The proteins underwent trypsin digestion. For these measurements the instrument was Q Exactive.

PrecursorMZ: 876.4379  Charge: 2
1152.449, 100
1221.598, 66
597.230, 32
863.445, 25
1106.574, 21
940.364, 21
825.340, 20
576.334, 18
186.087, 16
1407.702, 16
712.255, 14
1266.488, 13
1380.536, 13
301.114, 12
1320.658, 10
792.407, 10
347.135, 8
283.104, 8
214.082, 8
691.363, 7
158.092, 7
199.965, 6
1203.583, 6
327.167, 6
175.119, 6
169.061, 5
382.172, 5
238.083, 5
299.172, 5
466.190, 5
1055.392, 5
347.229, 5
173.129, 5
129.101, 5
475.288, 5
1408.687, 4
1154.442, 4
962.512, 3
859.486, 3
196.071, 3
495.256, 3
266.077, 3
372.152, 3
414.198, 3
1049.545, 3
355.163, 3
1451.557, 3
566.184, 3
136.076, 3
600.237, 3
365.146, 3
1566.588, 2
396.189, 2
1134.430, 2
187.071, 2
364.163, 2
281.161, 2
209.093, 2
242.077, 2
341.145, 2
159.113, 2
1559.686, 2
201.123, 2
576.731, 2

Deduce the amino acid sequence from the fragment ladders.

The neutral mass of the precursor (m/z 876.4379, 2+) is 1750.861 Da.

y series, read from the C-terminus, beginning at water plus a proton (19.018):
y? 347.229: +328.211 = a gap (residues unknown)
y? 475.288: +128.059 = Q
y? 576.334: +101.046 = T
y? 691.363: +115.029 = D
y? 792.407: +101.044 = T
y? 863.445: +71.038 = A
y? 962.512: +99.067 = V
y? 1049.545: +87.033 = S
y? 1106.574: +57.029 = G
y? 1221.598: +115.024 = a mass that would fit D
y? 1320.658: +99.060 = V
y? 1407.702: +87.044 = S
Last y -> MH+ (whole peptide): 344.17 = a gap (residues unknown)

From these steps alone: {344.17}SV{115.024}GSVATDTQ{328.211}.

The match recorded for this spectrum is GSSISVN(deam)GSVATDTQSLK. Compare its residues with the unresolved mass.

Gap 344.17 -> GSSI (344.170)
Gap 115.024 -> N(deam) (115.027)
Gap 328.211 -> SLK (328.211)
The peptide's calculated mass is 1750.858 Da.

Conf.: 99%
Fragment matches:
y1-18: 129.10
b3-18: 214.08
b4-18: 327.17
y3: 347.23
b5-18: 414.20
y4: 475.29
y5: 576.33
y6: 691.36
y7: 792.41
y8: 863.45
y9: 962.51
y10: 1049.55
y11: 1106.57
y12-18: 1203.58
y12: 1221.60
y13: 1320.66
y14: 1407.70